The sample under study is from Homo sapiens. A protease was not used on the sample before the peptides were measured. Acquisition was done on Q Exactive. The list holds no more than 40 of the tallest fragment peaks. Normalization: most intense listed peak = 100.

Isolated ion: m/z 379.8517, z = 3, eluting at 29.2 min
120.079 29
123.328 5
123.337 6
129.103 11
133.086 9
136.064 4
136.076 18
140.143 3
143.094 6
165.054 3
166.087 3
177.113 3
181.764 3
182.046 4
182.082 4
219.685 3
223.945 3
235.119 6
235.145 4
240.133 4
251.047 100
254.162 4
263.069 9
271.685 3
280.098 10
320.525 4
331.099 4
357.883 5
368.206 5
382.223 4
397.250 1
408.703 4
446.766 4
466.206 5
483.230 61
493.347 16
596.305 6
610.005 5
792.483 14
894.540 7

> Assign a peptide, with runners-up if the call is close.
* RPNDIYVNM[Oxidation] [secure, 99%]

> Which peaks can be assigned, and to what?
Imm-Y (136.076) | b2 (254.162) | y2-NH3 (263.069) | y2 (280.098) | b3 (368.206) | b4-NH3 (466.206) | b4 (483.230)

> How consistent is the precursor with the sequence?
Referenced to the computed m/z of 379.8501, the error is +4.2 ppm.

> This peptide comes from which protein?
Ribonuclease P protein subunit p20 (POP7, O75817), residues 33 to 41.